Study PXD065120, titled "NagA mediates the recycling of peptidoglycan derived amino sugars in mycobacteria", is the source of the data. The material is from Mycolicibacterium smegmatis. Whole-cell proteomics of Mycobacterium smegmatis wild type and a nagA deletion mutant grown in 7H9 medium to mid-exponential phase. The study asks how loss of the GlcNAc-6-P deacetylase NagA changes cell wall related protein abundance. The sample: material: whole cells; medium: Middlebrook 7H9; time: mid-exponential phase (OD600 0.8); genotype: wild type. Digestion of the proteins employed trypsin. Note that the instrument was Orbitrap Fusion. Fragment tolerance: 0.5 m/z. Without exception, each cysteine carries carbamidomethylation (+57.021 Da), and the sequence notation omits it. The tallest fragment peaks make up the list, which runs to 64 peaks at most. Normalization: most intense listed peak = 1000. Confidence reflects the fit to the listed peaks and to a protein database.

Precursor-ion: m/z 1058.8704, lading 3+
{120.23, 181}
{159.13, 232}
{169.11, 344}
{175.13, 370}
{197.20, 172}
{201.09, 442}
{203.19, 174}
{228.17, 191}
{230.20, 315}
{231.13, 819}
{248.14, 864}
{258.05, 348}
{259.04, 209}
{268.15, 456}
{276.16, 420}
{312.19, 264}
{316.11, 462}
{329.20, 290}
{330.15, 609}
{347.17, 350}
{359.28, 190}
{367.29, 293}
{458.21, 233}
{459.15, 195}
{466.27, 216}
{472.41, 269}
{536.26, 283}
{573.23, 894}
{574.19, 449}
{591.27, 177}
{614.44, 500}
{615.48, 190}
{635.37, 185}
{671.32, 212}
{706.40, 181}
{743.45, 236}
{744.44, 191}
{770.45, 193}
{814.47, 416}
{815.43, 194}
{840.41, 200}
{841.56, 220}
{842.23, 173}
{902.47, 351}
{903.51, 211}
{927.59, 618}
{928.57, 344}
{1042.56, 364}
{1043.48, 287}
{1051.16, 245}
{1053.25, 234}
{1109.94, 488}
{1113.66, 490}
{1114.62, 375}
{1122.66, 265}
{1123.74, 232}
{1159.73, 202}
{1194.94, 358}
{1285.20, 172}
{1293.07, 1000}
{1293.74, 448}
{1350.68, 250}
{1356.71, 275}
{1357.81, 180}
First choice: QFAEDPVAVVQGHNPQTGWADLAEAALAIR
Chance of being right: 99%
Elemental formula: C141H216N40O44
Monoisotopic mass: 3173.5894 Da
Precursor mass error: -0.0 ppm
Explained intensity: 63%
Protein match: HAD-superfamily hydrolase, subfamily IIA (MSMEI_3664, I7GAE4)
Protein positions: 113-142
Species: Mycolicibacterium smegmatis
Order not shown by the fragments: Q1-F2, E4-D5, P6-V7, A8-V9, V10-N14, P15-T17, G18-W19, A28-I29
Ions assigned: 120.23 is F immonium, 159.13 is W immonium, 175.13 is y1, 248.14 is a2, 276.16 is b2, 329.20 is b3-H2O, 330.15 is b3-NH3, 347.17 is b3, 359.28 is y3, 458.21 is b4-H2O, 472.41 is y4, 573.23 is b5-H2O, 574.19 is b5-H2O 13C, 591.27 is b5, 614.44 is y6, 615.48 is y6 13C, 671.32 is b6-NH3, 743.45 is y7, 770.45 is b7-NH3, 814.47 is y8, 815.43 is y8 13C, 840.41 is b8-H2O, 842.23 is y16++, 927.59 is y9, 928.57 is y9 13C, 1042.56 is y10, 1043.48 is y10 13C, 1051.16 is y20-H2O++, 1053.25 is precursor-H2O+++, 1109.94 is y21++, 1113.66 is y11, 1114.62 is y11 13C, 1194.94 is y23++, 1293.07 is y25++, 1350.68 is a13 or y26++, 1356.71 is y13, 1357.81 is y13 13C